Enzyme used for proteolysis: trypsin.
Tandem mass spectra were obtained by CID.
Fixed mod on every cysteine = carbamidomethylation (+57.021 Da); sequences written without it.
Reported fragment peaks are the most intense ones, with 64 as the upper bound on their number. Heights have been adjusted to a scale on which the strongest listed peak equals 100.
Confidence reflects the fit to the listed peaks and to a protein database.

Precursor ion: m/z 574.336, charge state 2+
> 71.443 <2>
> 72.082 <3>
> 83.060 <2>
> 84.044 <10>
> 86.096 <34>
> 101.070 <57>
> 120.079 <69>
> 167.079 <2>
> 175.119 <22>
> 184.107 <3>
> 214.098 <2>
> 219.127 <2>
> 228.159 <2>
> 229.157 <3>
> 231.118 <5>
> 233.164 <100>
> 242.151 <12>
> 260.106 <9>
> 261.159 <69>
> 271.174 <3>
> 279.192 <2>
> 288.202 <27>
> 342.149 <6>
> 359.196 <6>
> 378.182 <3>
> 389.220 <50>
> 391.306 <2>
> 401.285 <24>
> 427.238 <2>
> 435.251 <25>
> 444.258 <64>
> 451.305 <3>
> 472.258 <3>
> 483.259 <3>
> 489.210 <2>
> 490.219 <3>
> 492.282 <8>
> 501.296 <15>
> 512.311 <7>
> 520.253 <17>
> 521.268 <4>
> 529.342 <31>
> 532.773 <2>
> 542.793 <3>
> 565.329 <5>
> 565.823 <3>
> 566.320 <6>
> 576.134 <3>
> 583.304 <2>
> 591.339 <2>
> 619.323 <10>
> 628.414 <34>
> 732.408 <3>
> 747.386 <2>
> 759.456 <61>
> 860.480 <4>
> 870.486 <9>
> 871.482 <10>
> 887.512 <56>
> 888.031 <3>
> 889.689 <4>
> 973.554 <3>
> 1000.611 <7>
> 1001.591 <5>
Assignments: 72.082 [imm(V)], 84.044 [imm(Q-NH3)], 86.096 [imm(L/I)], 101.070 [imm(Q)], 120.079 [imm(F)], 175.119 [y1], 231.118 [int. MV], 233.164 [a2], 242.151 [int. LQ], 260.106 [int. QM], 261.159 [b2], 271.174 [y2-NH3], 288.202 [y2], 389.220 [b3], 401.285 [y3], 444.258 [y7 2+], 472.258 [int. LQMV], 492.282 [y8-NH3 2+], 512.311 [y4-NH3], 520.253 [b4], 529.342 [y4], 565.329 [p-H2O 2+], 565.823 [p-NH3 2+], 619.323 [b5], 628.414 [y5], 747.386 [b6], 759.456 [y6], 860.480 [b7], 870.486 [y7-NH3], 887.512 [y7], 973.554 [b8], 1000.611 [y8]
Possible identities:
1. FLQMVQLLR - 99%
Modifications: none
Elemental formula: C53H90N14O12S
Calculated mass: 1146.6583 Da
Measured neutral mass: 1146.657 Da
Residues whose order the peaks leave open: none